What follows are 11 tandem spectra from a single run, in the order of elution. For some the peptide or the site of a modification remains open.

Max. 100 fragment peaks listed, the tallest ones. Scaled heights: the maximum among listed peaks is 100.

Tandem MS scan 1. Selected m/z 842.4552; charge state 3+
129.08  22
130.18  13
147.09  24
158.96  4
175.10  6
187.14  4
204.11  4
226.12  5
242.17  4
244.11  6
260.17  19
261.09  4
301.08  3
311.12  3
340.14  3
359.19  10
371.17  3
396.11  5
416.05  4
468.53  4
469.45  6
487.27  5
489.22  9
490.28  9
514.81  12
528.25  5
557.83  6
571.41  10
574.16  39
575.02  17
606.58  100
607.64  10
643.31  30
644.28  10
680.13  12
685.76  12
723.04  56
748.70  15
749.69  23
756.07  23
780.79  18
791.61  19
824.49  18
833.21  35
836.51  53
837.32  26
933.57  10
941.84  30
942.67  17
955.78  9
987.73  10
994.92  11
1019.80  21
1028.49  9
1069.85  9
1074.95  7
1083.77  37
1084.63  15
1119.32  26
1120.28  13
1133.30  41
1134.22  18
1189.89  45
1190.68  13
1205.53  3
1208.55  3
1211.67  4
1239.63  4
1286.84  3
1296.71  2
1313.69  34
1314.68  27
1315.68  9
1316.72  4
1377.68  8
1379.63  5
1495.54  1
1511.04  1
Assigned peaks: no ion series assigned
Putative peptide: unassigned
Precursor neutral mass: 2524.344 Da

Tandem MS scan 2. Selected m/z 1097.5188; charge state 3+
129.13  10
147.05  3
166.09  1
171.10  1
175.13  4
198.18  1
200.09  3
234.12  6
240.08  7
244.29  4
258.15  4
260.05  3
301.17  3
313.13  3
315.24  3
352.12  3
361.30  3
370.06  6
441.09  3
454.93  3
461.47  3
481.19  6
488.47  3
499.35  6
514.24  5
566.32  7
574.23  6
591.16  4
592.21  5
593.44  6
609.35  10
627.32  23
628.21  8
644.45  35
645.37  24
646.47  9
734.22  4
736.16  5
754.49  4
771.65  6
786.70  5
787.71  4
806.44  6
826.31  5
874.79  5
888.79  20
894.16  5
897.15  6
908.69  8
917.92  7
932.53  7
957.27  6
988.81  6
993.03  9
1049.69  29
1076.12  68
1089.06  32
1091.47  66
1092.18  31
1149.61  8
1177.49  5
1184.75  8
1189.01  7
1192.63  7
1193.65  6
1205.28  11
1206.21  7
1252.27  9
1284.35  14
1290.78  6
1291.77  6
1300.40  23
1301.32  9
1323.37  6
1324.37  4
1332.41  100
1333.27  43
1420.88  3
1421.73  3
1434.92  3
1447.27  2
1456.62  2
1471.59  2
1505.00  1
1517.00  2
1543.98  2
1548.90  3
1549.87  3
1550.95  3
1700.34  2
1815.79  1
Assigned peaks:
mz,ion
147.05,y1
234.12,y2
301.17,y5++
1049.69,y19++
1184.75,y22++
1332.41,y25++
888.79,y25+++
1517.00,y29++
258.15,b2
315.24,b3
499.35,b5
627.32,b6
1192.63,b12
1252.27,b24++
129.13,y1-H2O
240.08,b2-H2O
481.19,b5-H2O
609.35,b6-H2O
1091.47,precursor-H2O+++
628.21,b6 isotope
1193.65,b12 isotope
Putative peptide: EKGPSQPPTAAQPSGPVNM(ox)EETRPEGGYFSK with an M+1 precursor, 0.45 or EKGPSQPPTAAQ(deam)PSGPVNM(ox)EETRPEGGYFSK, 0.35
The extra dalton could be deamidation or an isotope peak.
Precursor neutral mass: 3289.535 Da (M+1 peak)

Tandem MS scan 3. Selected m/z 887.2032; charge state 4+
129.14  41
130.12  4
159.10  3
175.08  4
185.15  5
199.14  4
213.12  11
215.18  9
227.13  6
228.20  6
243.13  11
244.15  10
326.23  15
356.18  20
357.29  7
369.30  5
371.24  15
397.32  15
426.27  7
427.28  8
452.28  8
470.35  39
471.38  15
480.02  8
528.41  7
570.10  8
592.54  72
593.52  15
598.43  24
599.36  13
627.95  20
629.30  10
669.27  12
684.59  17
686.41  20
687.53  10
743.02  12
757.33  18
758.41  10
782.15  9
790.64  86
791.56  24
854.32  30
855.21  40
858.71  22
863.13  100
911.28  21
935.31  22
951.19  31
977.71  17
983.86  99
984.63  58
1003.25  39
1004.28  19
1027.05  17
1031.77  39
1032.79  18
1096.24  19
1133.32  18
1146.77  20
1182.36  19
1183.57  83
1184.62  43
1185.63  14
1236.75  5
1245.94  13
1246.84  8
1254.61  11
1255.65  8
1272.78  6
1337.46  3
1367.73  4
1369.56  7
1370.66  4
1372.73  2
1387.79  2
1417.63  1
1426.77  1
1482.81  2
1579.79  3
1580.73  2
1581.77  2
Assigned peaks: no ion series assigned
Putative peptide: unidentified
Precursor neutral mass: 3544.784 Da

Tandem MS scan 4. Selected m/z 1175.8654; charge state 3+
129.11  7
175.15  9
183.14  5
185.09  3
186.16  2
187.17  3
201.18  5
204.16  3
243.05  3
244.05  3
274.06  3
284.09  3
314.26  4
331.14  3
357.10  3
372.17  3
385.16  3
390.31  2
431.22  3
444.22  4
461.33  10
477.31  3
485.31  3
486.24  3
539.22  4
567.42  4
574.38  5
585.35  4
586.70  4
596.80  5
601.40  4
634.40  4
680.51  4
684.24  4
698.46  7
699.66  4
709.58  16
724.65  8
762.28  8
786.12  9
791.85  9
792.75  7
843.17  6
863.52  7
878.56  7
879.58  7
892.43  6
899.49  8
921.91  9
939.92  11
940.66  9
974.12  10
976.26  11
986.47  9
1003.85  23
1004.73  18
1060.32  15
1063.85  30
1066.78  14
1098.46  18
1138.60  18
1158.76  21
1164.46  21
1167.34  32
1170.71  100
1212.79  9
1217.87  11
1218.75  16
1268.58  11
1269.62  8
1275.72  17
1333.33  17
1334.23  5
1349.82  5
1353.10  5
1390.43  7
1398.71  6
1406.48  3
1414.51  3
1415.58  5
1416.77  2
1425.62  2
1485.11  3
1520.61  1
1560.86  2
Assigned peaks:
mz,ion
175.15,y1
390.31,y3
634.40,y5
762.28,y6
939.92,y17++
1003.85,y19++
1275.72,y23++
1333.33,y24++
1138.60,y31+++
201.18,b2
444.22,b4
976.26,b9
1406.48,b12
372.17,y3-H2O
183.14,b2-H2O
1060.32,y20++ or y29-H2O+++
1217.87,b23++ or y22++
Putative peptide: LSENNCSLDDWEIGAGHLSSSAFNSEKN(deam)ESKR, 0.95
Calculated monoisotopic mass: 3524.5750 Da | Precursor neutral mass: 3524.574 Da

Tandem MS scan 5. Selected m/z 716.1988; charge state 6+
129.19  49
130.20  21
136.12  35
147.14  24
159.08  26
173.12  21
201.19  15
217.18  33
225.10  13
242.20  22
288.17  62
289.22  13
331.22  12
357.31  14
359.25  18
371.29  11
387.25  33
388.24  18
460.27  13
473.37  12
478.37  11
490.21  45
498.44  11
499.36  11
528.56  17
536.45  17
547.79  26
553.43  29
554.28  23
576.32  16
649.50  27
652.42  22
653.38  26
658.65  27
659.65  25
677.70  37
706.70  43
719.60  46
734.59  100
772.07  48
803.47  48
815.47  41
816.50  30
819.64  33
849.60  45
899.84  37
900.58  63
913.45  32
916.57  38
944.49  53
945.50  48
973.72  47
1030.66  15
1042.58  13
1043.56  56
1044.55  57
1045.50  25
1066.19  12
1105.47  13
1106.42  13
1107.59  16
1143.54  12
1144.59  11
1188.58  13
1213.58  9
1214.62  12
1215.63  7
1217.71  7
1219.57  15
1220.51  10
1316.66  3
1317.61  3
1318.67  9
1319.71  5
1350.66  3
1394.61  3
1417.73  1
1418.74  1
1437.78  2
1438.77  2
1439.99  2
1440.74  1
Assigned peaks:
mz,ion
147.14,y1
536.45,y4
1107.59,y9
1350.66,y11
1437.78,y12
719.60,y12++
819.64,y14++
849.60,y22+++
1217.71,y32+++
242.20,b2
478.37,b4
1105.47,b9
553.43,b9++
1219.57,b10
1318.67,b11
129.19,y1-H2O
225.10,b2-NH3
460.27,b4-H2O
136.12,imm Y
1220.51,b10 isotope
1319.71,b11 isotope
1438.77,y12 isotope
Putative peptide: IQVHYYEDGNVQLVSHKDVQDSVTVSNEIQTTKEFIK with an M+1 precursor, 0.85
Calculated monoisotopic mass: 4290.1444 Da | Precursor neutral mass: 4291.149 Da (M+1 peak)

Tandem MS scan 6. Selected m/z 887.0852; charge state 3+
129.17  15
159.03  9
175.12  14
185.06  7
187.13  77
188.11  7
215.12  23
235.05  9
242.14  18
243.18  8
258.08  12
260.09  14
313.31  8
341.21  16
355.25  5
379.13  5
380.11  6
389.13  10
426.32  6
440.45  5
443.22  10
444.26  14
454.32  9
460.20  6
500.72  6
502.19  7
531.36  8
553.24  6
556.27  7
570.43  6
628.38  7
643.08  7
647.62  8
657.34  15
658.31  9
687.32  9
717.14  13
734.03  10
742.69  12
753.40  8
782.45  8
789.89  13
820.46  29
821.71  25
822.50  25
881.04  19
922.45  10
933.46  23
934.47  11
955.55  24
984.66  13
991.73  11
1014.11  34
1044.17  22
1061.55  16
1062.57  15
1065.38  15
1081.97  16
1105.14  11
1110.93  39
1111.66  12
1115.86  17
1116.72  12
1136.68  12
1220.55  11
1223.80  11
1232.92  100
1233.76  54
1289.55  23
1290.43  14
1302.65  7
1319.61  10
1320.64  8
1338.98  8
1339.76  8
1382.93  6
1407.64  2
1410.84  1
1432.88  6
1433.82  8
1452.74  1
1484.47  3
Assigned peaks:
mz,ion
175.12,y1
443.22,y3
556.27,y4
657.34,y5
820.46,y6
933.46,y7
1061.55,y8
531.36,y8++
1302.65,y10
687.32,y11++
260.09,b2
389.13,b3
1484.47,b13
742.69,b13++
242.14,b2-H2O
734.03,b13-H2O++
881.04,precursor-H2O+++
934.47,y7 isotope
Putative peptide: MQEPSPHTFDDAQLQIYTLMHR with an M+1 precursor, 0.99
Calculated monoisotopic mass: 2657.2366 Da | Precursor neutral mass: 2658.234 Da (M+1 peak)

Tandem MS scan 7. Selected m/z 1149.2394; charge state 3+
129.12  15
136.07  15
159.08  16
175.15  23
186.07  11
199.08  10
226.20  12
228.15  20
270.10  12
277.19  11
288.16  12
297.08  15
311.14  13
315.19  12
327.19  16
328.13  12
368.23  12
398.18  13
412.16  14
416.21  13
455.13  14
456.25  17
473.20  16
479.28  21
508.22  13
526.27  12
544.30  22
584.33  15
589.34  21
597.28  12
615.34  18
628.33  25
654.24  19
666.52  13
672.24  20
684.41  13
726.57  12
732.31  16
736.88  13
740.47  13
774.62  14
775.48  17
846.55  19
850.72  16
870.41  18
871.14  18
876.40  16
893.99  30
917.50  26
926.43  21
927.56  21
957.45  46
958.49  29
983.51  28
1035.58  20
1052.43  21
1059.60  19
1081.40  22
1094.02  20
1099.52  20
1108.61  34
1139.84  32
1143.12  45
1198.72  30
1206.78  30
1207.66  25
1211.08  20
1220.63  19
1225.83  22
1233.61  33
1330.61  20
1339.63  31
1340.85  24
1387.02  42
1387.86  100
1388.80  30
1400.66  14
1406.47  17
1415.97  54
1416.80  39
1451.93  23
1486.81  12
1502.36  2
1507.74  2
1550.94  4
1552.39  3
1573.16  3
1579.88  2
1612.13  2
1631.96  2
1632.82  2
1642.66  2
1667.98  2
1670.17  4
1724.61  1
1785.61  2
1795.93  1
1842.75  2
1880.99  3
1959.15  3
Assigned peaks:
mz,ion
175.15,y1
589.34,y5
957.45,y9
479.28,y9++
584.33,y11++
1667.98,y16
1795.93,y17
1233.61,y24++
1387.02,y27++
1415.97,y28++
1486.81,y30++
1550.94,y31++
288.16,b3
473.20,b5
544.30,b6
615.34,b7
672.24,b8
1139.84,b24++
270.10,b3-H2O
327.19,b4-H2O
455.13,b5-H2O
456.25,b5-NH3
526.27,b6-H2O
597.28,b7-H2O
654.24,b8-H2O
1631.96,b18-H2O
1143.12,precursor-H2O+++
958.49,y9 isotope
Putative peptide: ASEGQAAGPPIAGQEALTQGLWSGPLPGLTSHCSR with an M+1 precursor, 0.90
Calculated monoisotopic mass: 3443.6892 Da | Precursor neutral mass: 3444.696 Da (M+1 peak)

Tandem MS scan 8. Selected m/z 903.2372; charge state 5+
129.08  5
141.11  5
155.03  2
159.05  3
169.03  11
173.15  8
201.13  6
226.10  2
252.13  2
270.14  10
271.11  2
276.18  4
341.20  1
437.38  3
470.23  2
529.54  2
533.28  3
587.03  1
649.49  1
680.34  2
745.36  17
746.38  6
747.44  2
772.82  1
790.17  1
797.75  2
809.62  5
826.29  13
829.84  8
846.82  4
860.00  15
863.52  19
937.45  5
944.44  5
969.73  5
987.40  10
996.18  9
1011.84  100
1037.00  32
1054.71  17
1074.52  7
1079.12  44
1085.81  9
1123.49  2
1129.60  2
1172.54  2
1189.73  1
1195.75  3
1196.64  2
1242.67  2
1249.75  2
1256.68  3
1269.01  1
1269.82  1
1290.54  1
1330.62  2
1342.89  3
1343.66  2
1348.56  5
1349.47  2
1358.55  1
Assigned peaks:
mz,ion
276.18,y2
533.28,y4
745.36,y6
437.38,y7++
944.44,y8
529.54,y9++
1172.54,y10
1079.12,y17++
201.13,b2
1085.81,y26-H2O+++
173.15,a2
270.14,a3
159.05,imm W
746.38,y6 isotope
Putative peptide: AEPATPAEAAQSDRHSLLEHSREFLDFFWDIAKPDQETR with an M+1 precursor, 0.20 or AEPATPAEAAQ(deam)SDRHSLLEHSREFLDFFWDIAKPDQETR, 0.05 or AEPATPAEAAQSDR(cit)HSLLEHSREFLDFFWDIAKPDQETR, 0.05
Precursor neutral mass: 4511.150 Da (M+1 peak)

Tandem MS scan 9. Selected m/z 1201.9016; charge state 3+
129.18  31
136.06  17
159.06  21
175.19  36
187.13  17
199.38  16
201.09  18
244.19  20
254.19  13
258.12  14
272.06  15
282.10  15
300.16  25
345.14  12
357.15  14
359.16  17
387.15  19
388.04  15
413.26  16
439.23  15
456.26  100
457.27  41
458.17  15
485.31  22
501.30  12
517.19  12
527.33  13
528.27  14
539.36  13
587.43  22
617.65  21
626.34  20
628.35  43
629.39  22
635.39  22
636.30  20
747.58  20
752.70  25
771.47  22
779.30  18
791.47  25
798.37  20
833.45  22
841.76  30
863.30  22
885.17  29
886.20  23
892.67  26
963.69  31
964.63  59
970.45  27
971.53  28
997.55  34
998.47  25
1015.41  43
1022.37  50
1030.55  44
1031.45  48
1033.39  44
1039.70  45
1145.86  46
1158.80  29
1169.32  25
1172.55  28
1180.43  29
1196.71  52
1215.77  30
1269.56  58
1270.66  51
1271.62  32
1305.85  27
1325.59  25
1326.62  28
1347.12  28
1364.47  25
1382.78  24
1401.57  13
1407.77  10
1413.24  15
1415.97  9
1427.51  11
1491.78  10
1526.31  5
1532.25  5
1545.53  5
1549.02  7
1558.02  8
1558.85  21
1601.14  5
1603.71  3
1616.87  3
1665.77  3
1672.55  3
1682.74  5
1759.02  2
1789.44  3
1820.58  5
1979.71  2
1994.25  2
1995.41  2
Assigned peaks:
mz,ion
175.19,y1
456.26,y4
587.43,y5
970.45,y9
1172.55,y11
1269.56,y12
635.39,y12++
1382.78,y13
841.76,y16++
885.17,y17++
1665.77,y33++
201.09,b2
272.06,b3
1364.47,b14
1215.77,b25++
439.23,y4-NH3
798.37,y7-H2O
254.19,b3-H2O
527.33,b6-H2O
244.19,a3 or y2-H2O
359.16,y3 or b4
457.27,y4 isotope
1270.66,y12 isotope
Putative peptide: SIASSVQSEPCSGMVSGIISPSDLPDSPGQTMPPSR with an M+2 precursor, 0.90
Calculated monoisotopic mass: 3600.6746 Da | Precursor neutral mass: 3602.683 Da (M+2 peak)

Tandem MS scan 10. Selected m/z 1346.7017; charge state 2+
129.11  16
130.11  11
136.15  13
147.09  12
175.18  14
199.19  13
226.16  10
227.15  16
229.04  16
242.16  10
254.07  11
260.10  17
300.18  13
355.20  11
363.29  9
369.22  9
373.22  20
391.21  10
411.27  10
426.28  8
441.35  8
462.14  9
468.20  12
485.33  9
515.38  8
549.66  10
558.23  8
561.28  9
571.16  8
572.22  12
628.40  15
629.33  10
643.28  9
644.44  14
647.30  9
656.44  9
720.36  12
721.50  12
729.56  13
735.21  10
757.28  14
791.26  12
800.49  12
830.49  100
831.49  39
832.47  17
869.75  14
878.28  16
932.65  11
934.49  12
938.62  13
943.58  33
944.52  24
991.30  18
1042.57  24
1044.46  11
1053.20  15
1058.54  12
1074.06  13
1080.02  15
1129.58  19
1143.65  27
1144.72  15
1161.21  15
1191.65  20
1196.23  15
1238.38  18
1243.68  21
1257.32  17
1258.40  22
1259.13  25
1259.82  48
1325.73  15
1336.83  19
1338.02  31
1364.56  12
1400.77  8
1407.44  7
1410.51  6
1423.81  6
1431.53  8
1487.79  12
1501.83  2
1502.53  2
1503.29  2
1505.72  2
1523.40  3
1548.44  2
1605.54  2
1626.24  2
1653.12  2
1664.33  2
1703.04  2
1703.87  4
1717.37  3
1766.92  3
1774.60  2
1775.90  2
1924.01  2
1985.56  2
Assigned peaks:
mz,ion
175.18,y1
363.29,y3
462.14,y4
561.28,y5
830.49,y8
943.58,y9
1042.57,y10
1143.65,y11
1487.79,y15
260.10,b2
373.22,b3
757.28,b7
242.16,b2-H2O
355.20,b3-H2O
1058.54,b10-H2O
1243.68,b12-H2O
1431.53,b14-H2O
644.44,b6 or y6-H2O
1338.02,precursor-NH3++
831.49,y8 isotope
944.52,y9 isotope
1144.72,y11 isotope
Putative peptide: QMLPSSITMSQGGMVTVIPATVVTSR with an M+1 precursor, 0.99
Calculated monoisotopic mass: 2690.3805 Da | Precursor neutral mass: 2691.389 Da (M+1 peak)

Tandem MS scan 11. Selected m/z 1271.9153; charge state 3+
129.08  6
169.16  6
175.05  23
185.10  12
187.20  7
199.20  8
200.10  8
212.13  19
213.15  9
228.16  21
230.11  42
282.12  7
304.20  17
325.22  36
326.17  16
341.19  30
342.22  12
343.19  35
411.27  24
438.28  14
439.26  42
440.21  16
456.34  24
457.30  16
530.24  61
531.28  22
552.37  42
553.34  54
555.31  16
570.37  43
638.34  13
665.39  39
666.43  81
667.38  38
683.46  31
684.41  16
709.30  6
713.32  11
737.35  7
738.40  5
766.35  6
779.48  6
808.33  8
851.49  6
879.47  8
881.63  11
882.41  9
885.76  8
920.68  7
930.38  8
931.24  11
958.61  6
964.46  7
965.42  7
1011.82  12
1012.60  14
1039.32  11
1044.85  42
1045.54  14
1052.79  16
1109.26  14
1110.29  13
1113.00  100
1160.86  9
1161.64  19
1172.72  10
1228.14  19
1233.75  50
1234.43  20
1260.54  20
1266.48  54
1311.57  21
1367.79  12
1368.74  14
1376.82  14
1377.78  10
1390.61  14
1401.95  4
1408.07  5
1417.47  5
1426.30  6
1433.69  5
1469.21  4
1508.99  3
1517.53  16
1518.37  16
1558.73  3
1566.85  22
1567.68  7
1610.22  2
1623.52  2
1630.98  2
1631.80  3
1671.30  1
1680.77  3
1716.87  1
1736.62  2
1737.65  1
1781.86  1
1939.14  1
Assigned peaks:
mz,ion
175.05,y1
304.20,y2
530.24,y4
931.24,y7
1417.47,y11
709.30,y11++
930.38,y15++
1368.74,y23++
1044.85,y27+++
230.11,b2
343.19,b3
456.34,b4
570.37,b5
683.46,b6
851.49,b8
964.46,b9
920.68,b17++
881.63,y15-H3PO4++
1376.82,y24-H3PO4++
1630.98,y29-H3PO4++
212.13,b2-H2O
325.22,b3-H2O
438.28,b4-H2O
439.26,b4-NH3
553.34,b5-NH3
665.39,b6-H2O
666.43,b6-NH3
552.37,y9-H3PO4++ or b5-H2O
1517.53,y26++ or y27-H3PO4++
440.21,b4-NH3 isotope
531.28,y4 isotope
667.38,b6-NH3 isotope
684.41,b6 isotope
Putative peptide: QTLINIPALNDSDSEVEDISEIESNRSFS(ph)PEER, 0.80 or QTLINIPALNDSDSEVEDISEIESNRS(ph)FSPEER, 0.10
Same sequence; the site is what is uncertain.
Precursor neutral mass: 3812.724 Da

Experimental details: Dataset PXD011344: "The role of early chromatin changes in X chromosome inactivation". Species sampled: Mus musculus. Sample conditions: strain: TX1072 female embryonic stem cell line or derived clone; material: embryonic stem cell nuclear extract; extract: anti-FLAG immunoprecipitation, on-bead digest. The peptides come from proteins digested with trypsin. Fragment spectra were generated by HCD and measured on Orbitrap Fusion. Fragment tolerance: 0.5 m/z.